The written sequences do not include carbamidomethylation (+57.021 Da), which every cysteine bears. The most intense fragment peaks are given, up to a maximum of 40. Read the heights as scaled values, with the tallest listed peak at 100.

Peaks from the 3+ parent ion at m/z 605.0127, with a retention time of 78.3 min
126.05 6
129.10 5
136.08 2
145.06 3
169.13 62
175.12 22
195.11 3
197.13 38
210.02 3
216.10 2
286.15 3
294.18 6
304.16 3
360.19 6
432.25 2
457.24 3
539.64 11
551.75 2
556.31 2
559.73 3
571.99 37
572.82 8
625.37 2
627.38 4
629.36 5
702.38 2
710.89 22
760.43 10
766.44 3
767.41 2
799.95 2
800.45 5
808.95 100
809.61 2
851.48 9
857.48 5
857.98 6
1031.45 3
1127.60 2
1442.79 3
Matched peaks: 808.95 = y13²⁺, 169.13 = a2, 197.13 = b2, 571.99 = y14³⁺, 175.12 = y1, 710.89 = y11²⁺, 539.64 = y13³⁺, 760.43 = y12²⁺, 851.48 = y7, 572.82 = y9²⁺, 360.19 = int. PVY, 294.18 = b3, 857.98 = y14²⁺ isotope, 800.45 = y13-NH3²⁺, 629.36 = y10²⁺, 857.48 = y14²⁺, 286.15 = y2-H2O, 195.11 = int. PP, 304.16 = y2, 457.24 = int. PPVY, 766.44 = int. PVYIHR, 136.08 = Imm-Y, 1127.60 = y9-NH3, 799.95 = y13-H2O²⁺, 702.38 = y11-NH3²⁺, 556.31 = b5
Putative peptide: VPPVYIHRPHVLTER (prob. 0.99)
Modifications: none
Elemental formula: C84H133N25O20
Calculated mass: 1812.0159 Da
Error: +0.2 ppm
Share of listed intensity explained: 90%
Cleavages seen: 9 of 14
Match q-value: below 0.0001
From protein: DNA photolyase, putative (LtaPh_0903600, A0A640K9A1)
Residues: 937-951
Precursor neutral mass: 1812.016 Da
Residues whose order the peaks leave open: H7-R8, P9-T13

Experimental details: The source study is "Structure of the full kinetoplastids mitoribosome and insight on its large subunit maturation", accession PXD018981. Species listed for the study: Leishmania tarentolae and Trypanosoma cruzi cruzi. Digestion was done with trypsin. Mass spectrometer Q Exactive, fragmentation HCD.